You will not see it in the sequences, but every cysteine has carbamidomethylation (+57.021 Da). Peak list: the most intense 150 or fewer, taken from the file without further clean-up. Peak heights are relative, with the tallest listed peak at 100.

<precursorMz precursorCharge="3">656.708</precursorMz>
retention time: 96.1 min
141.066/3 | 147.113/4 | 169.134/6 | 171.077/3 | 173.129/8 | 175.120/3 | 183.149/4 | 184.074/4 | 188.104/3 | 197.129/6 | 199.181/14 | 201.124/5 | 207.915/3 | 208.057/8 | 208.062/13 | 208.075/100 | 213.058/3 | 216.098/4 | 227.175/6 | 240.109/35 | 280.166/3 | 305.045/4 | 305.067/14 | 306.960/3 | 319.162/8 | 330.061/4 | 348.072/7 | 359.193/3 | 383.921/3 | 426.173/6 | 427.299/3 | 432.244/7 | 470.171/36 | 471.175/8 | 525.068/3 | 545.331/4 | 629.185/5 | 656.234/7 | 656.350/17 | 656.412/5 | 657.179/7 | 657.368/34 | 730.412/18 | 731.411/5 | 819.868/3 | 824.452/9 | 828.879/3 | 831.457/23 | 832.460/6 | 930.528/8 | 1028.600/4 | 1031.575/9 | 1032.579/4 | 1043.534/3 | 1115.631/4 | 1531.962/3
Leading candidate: LIQDPVTGITVTGQIIGDK, 0.99
Modifications: none
Calculated monoisotopic mass: 1967.0939 Da
Bonds covered: 10 of 18
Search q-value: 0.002
Protein's organism: Mus musculus
Observed mass: 1967.102 Da
What each peak is:
| m/z | ion |
|---|---|
| 147.113 | y(1) |
| 199.181 | a(2) |
| 227.175 | b(2) |
| 319.162 | y(3) |
| 359.193 | internal-TVTG |
| 432.244 | y(4) |
| 545.331 | y(5) |
| 730.412 | y(7) |
| 731.411 | y(7) isotope |
| 824.452 | b(8) |
| 831.457 | y(8) |
| 832.460 | y(8) isotope |
| 930.528 | y(9) |
| 1031.575 | y(10) |
| 1032.579 | y(10) isotope |

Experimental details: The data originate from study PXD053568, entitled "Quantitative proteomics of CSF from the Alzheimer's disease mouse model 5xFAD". Sample: Mus musculus. Experimental condition: material: cerebrospinal fluid. Proteins were proteolysed with trypsin. Peptides were fragmented with HCD and the spectra were recorded on Q Exactive HF.